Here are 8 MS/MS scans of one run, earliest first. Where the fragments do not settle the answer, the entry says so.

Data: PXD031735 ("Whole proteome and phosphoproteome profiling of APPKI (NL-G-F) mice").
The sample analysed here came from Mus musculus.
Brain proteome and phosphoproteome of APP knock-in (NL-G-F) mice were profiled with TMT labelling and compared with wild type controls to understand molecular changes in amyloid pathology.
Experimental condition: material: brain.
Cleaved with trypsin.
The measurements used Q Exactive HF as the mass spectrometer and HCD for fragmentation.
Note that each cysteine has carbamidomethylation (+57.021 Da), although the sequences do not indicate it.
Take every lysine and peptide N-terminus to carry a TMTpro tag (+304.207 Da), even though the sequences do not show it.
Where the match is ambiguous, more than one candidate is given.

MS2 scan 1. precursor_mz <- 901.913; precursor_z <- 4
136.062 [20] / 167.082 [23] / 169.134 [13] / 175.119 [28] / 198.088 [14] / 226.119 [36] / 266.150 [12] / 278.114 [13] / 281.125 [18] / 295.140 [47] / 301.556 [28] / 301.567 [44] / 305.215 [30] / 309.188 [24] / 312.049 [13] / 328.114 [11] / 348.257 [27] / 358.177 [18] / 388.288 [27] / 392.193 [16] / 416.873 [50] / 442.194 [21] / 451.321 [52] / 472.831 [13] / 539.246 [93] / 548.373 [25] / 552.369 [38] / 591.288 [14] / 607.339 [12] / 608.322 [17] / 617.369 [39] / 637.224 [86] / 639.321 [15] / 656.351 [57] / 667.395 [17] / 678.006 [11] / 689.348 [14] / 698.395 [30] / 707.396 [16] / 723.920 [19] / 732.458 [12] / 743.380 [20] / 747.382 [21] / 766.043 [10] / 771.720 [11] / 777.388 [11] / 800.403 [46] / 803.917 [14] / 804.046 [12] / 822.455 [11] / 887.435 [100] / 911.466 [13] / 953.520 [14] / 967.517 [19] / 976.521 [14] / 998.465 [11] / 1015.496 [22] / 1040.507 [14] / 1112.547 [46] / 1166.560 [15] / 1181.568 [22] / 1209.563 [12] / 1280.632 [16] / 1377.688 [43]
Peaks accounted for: y(1) +R 175.119 | y(5) 656.351 | y(6) +S 743.380 | y(7) +G 800.403 | y(8) +S 887.435 | y(9) +Q 1015.496 | y(10) +P 1112.547 | b(3)++ +SRS[+79.9663] 358.177 | y(5)-NH3 639.321 | y(7)-NH3++ 392.193 | y(9)-NH3 998.465 | y(11)-H3PO4 1181.568 | y(11)-H3PO4++ 591.288 | y(12)-H3PO4 1280.632 | y(13)-H3PO4 1377.688 | y(13)-H3PO4++ 689.348 | b(3)-H3PO4 617.369 | b(3)-H3PO4++ 309.188 | b(8)-H3PO4++ 607.339 | b(10)-H3PO4++ 747.382 | whole tag 305.215
Sequence: SRS[+79.9663]PSQQRLS[+79.9663]PQGQQPVS[+79.9663]PQSGSPQQQR
Probability correct: 55%
Other possibilities: S[+79.9663]RSPSQQRLS[+79.9663]PQGQQPVS[+79.9663]PQSGSPQQQR, probability 30%
These differ only in where the modification sits.

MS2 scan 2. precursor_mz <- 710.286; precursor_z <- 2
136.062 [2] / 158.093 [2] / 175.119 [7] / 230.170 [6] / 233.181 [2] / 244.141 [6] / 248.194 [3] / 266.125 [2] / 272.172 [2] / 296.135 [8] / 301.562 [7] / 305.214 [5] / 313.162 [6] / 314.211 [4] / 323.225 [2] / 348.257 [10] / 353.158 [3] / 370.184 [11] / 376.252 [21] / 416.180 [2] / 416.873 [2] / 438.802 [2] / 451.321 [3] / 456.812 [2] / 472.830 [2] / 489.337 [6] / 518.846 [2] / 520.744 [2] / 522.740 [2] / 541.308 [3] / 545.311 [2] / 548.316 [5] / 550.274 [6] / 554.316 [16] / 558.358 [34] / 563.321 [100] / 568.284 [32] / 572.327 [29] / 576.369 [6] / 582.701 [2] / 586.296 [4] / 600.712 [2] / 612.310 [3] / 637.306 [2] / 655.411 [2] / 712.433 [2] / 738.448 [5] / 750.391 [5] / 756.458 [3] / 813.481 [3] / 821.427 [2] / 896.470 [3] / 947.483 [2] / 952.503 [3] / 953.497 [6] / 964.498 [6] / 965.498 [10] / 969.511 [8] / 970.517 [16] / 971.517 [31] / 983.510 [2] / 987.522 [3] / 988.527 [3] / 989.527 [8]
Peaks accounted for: y(1) +R 175.119 | b(1) +A 376.252 | b(2) +L 489.337 | y(1)-NH3 158.093 | y(2)-H3PO4 244.141 | b(3)-H3PO4 558.358 | b(4)-H3PO4 655.411 | b(5)-H3PO4 756.458 | b(6)-H3PO4 813.481 | a(1) 348.257 | whole tag 305.214
Sequence: ALS[+79.9663]PTGS[+79.9663]S[+79.9663]R
Probability correct: 65%
Other possibilities: ALSPT[+79.9663]GS[+79.9663]S[+79.9663]R, probability 30%
These differ only in where the modification sits.

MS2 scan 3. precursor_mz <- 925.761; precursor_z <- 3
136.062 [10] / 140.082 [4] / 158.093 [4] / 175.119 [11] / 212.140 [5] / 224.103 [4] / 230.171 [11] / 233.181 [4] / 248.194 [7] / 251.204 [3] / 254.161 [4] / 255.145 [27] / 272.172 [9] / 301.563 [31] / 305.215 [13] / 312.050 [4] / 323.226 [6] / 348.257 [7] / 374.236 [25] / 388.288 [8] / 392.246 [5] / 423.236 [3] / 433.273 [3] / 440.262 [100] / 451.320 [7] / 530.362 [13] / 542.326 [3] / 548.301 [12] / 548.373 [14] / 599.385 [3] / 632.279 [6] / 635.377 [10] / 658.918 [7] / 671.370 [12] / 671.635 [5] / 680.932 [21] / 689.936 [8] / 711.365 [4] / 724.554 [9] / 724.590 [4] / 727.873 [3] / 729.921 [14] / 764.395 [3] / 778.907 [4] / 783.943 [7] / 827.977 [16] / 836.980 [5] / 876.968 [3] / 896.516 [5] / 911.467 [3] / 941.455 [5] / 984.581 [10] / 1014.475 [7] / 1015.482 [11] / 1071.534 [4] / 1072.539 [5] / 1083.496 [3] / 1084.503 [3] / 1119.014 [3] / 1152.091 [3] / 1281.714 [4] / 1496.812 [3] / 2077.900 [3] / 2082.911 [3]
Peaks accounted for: y(1) +R 175.119 | y(2) +P 272.172 | y(4) +PA 440.262 | y(11) 1071.534 | b(2) +GA 433.273 | b(3) +D 548.301 | b(4) +Y 711.365 | b(6) +TE 941.455 | y(1)-NH3 158.093 | y(2)-H2O 254.161 | y(2)-NH3 255.145 | y(4)-NH3 423.236 | whole tag 305.215 | y(11) isotope 1072.539
Sequence: GADYTEPDS[+79.9663]PREPPGGAHDPAPR via the M+2 peak
Probability correct: 80%
Other possibilities: GADYT[+79.9663]EPDSPREPPGGAHDPAPR via the M+2 peak, probability 5%
These differ only in where the modification sits.

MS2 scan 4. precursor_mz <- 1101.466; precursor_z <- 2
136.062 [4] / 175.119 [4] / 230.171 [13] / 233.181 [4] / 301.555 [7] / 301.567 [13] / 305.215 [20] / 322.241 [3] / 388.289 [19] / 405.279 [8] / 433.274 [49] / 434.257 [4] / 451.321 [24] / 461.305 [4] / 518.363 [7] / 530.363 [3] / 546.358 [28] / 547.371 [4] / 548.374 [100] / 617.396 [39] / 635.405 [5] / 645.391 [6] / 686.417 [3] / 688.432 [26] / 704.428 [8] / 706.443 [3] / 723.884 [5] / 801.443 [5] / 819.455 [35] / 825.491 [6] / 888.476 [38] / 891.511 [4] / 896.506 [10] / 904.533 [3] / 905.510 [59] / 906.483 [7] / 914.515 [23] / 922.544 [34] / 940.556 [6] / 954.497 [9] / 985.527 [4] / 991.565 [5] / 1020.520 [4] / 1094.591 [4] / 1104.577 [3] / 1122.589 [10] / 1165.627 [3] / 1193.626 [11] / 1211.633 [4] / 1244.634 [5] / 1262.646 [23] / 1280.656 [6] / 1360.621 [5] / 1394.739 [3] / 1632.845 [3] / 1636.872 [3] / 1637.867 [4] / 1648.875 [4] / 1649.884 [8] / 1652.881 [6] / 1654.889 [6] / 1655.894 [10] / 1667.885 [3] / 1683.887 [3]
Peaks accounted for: none
Sequence: unknown

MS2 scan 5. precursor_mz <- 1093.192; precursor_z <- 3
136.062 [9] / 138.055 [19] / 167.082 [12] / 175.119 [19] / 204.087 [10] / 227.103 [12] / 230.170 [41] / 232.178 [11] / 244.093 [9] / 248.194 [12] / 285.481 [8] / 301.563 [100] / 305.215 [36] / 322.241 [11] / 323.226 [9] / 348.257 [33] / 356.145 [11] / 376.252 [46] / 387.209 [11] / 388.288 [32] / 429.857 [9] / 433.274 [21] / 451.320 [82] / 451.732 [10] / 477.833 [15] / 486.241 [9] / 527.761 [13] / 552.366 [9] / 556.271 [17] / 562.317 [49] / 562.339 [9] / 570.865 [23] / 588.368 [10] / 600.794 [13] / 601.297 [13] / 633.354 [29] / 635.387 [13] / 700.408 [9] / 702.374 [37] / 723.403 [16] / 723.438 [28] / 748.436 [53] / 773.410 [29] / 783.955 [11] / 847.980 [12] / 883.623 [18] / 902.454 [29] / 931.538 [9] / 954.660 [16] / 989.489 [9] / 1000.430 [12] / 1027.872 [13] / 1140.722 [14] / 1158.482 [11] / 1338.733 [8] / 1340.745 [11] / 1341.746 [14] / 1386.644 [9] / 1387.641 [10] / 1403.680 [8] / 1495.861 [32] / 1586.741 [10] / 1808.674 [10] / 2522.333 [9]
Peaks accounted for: y(1) +K 451.320 | y(2) +K 883.623 | y(3) +A 954.660 | y(3)++ 477.833 | y(5) +GE 1140.722 | y(5)++ 570.865 | y(6)++ +E 635.387 | y(8) +PE 1495.861 | y(8)++ 748.436 | y(9)++ +A 783.955 | y(11)++ +GA 847.980 | b(1) +A 376.252 | b(2) +G 433.274 | b(3) +E 562.317 | b(4) +A 633.354 | b(7) +S[+79.9663]AE 1000.430 | b(5)-H3PO4 702.374 | b(6)-H3PO4 773.410 | b(7)-H3PO4 902.454 | b(8)-H3PO4 989.489 | a(1) 348.257 | int(PE) 227.103 | int(ADG) 244.093 | int(PEE) 356.145 | whole tag 305.215
Sequence: AGEAS[+79.9663]AEST[+79.9663]GAADGAAPEEGEAKK via the M+1 peak
Probability correct: 90%
Other possibilities: AGEAS[+79.9663]AES[+79.9663]TGAADGAAPEEGEAKK via the M+1 peak, probability 5%
These differ only in where the modification sits.
Mods: phosphorylation on S5 and phosphorylation on T9
Intensity explained: 52%

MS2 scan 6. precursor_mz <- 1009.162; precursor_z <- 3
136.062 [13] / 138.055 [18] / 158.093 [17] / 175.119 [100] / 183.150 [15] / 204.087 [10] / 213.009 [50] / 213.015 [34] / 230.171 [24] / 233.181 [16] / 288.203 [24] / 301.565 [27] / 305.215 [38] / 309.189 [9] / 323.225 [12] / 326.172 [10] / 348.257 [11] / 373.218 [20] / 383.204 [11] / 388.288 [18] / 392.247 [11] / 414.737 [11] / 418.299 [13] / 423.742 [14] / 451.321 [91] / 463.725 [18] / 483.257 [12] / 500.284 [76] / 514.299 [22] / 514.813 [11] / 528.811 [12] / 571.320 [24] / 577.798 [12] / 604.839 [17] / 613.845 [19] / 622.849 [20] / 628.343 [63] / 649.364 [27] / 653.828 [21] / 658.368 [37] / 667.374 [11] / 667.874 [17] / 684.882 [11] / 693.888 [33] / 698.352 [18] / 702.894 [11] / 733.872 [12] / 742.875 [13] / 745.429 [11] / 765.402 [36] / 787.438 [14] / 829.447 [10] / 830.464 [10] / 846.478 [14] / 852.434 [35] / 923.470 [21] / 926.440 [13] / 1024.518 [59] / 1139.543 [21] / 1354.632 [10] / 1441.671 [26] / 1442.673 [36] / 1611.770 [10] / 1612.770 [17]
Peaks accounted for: y(1) +R 175.119 | y(4) +PLD 500.284 | y(5) +A 571.320 | y(6) +G 628.343 | y(7) +H 765.402 | y(7)++ 383.204 | y(8) +S 852.434 | y(9) +A 923.470 | y(10) +T 1024.518 | y(11) +D 1139.543 | y(13) +SQ 1354.632 | y(14) +S 1441.671 | y(16) +AV 1611.770 | b(1) +S 392.247 | b(7)++ 577.798 | b(11)++ 742.875 | y(1)-NH3 158.093 | y(4)-NH3 483.257 | b(3)-H3PO4++ 309.189 | b(4)-H3PO4 745.429 | b(4)-H3PO4++ 373.218 | b(5)-H3PO4 846.478 | b(5)-H2O 926.440 | b(5)-H3PO4++ 423.742 | b(5)-H2O++ 463.725 | b(7)-H3PO4++ 528.811 | b(9)-H3PO4++ 622.849 | b(10)-H3PO4++ 658.368 | b(10)-H2O++ 698.352 | b(11)-H3PO4++ 693.888 | b(11)-H2O++ 733.872 | int(PLD) 326.172 | whole tag 305.215 | y(14) isotope 1442.673 | y(16) isotope 1612.770
Sequence: SRS[+79.9663]QTPLSTAAVSSQDTASHGAPLDR via the M+1 peak
Probability correct: 90%
Other possibilities: S[+79.9663]RSQTPLSTAAVSSQDTASHGAPLDR via the M+1 peak, probability 5%
These differ only in where the modification sits.
Mods: phosphorylation on S3
Intensity explained: 60%

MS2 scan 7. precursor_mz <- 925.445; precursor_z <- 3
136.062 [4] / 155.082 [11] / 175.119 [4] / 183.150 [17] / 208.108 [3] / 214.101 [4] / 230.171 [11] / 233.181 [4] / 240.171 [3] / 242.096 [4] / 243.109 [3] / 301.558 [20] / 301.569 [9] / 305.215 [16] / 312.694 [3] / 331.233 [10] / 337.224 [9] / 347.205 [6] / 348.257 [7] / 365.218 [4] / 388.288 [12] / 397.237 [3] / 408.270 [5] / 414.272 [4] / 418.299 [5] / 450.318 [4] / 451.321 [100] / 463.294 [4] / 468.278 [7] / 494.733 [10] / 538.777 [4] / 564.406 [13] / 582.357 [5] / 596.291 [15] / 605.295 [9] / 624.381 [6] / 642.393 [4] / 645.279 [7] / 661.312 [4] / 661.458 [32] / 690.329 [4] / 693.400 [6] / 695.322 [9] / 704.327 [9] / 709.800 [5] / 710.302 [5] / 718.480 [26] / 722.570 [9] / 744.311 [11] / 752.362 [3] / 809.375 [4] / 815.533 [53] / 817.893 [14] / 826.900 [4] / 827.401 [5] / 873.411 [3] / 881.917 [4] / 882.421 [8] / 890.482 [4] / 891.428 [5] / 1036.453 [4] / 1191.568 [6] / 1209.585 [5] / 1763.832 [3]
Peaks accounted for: y(1) +K 451.321 | y(2) +I 564.406 | y(3) +P 661.458 | y(3)++ 331.233 | y(4) +G 718.480 | y(5) +P 815.533 | y(5)++ 408.270 | b(1) +Y 468.278 | b(2) +R 624.381 | b(2)++ 312.694 | b(3)-H3PO4 693.400 | b(3)-H3PO4++ 347.205 | b(5)-H3PO4++ 494.733 | b(8)-H3PO4++ 645.279 | b(9)-H3PO4++ 709.800 | int(PG) 155.082 | int(NQ) 243.109 | int(PGPI) 365.218 | whole tag 305.215 | b(9)-H3PO4++ isotope 710.302
Sequence: YRS[+79.9663]QS[+79.9663]GEDESLNQPGPIK via the M+1 peak
Probability correct: 90%
Mods: phosphorylation on S3 and phosphorylation on S5
Intensity explained: 53%

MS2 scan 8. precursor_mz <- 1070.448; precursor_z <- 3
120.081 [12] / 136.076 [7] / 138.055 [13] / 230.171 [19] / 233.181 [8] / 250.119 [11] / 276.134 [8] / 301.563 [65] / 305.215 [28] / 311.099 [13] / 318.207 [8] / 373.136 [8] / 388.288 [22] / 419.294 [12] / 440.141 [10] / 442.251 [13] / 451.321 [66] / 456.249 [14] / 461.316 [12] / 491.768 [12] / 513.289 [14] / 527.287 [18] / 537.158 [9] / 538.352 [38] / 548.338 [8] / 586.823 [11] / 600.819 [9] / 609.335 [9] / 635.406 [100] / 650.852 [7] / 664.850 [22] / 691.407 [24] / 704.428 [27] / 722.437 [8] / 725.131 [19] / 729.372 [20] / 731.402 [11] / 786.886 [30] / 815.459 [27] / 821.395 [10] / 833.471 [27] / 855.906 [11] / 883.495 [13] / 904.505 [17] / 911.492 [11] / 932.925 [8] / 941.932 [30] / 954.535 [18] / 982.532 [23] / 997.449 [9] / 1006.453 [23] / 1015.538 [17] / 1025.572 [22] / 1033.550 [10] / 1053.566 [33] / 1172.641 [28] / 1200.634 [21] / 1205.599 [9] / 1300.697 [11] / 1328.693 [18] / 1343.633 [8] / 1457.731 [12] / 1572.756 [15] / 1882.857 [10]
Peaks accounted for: y(1) +K 451.321 | y(2) +S 538.352 | y(3) +P 635.406 | y(3)++ 318.207 | b(1) +R 461.316 | b(3) +TE 691.407 | b(5) +GY 911.492 | b(5)++ 456.249 | b(6) +A 982.532 | b(6)++ 491.768 | b(7) +A 1053.566 | b(7)++ 527.287 | b(8) +F 1200.634 | b(8)++ 600.819 | b(9) +Q 1328.693 | b(9)++ 664.850 | b(10) +E 1457.731 | b(10)++ 729.372 | b(11) +D 1572.756 | b(11)++ 786.886 | y(4)-H3PO4 704.428 | y(5)-H3PO4 833.471 | y(6)-H3PO4 904.505 | y(7)-H3PO4 1033.550 | y(9)-H3PO4 1205.599 | b(4)-NH3 731.402 | b(12)-H3PO4++ 821.395 | a(5) 883.495 | a(6) 954.535 | a(7) 1025.572 | a(8) 1172.641 | a(9) 1300.697 | int(FQ) 276.134 | int(QED) 373.136 | F immonium 120.081 | Y immonium 136.076 | whole tag 305.215
Sequence: RTEGYAAFQEDS[+79.9663]S[+79.9663]GDEAES[+79.9663]PSK
Probability correct: 99%
Mods: phosphorylation on S12, phosphorylation on S13 and phosphorylation on S19
Intensity explained: 65%